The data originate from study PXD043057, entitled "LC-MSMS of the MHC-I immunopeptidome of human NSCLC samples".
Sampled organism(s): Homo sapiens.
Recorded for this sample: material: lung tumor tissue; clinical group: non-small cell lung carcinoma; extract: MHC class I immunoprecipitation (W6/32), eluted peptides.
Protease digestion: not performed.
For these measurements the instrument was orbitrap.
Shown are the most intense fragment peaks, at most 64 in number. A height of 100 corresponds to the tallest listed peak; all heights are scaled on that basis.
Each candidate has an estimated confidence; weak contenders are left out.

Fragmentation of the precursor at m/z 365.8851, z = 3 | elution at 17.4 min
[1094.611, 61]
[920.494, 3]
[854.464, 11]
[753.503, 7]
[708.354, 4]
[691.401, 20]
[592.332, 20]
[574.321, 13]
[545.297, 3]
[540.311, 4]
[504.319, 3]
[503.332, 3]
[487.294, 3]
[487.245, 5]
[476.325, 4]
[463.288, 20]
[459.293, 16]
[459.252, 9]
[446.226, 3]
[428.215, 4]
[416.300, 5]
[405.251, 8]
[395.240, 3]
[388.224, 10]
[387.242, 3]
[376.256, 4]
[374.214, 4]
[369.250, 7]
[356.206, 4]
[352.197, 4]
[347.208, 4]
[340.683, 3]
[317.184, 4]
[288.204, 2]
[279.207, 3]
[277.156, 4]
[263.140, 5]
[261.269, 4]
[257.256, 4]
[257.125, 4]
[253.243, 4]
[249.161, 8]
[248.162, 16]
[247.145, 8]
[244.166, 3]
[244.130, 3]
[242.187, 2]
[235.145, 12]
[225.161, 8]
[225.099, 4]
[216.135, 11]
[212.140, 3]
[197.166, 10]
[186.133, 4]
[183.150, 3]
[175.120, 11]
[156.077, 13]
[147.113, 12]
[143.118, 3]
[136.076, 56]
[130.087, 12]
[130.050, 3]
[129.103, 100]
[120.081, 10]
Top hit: KIYVESKTK (confidence 99%)
Modifications: none
Molecular formula: C50H86N12O15
Explained intensity: 54%
Cleavages seen: 7 of 8
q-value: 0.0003
From protein: Tubulin-specific chaperone cofactor E-like protein (TBCEL, Q5QJ74)
Protein's organism: Homo sapiens
Peak annotations: {"147.113": "y1", "248.162": "y2", "376.256": "y3", "463.288": "y4", "592.332": "y5", "691.401": "y6", "854.464": "y7", "242.187": "b2", "405.251": "b3", "504.319": "b4", "317.184": "b5++", "129.103": "y1-H2O", "130.087": "y1-NH3", "574.321": "y5-H2O", "225.161": "b2-NH3", "387.242": "b3-H2O", "388.224": "b3-NH3", "487.294": "b4-NH3", "476.325": "a4", "446.226": "internal ESKT", "136.076": "immonium Y"}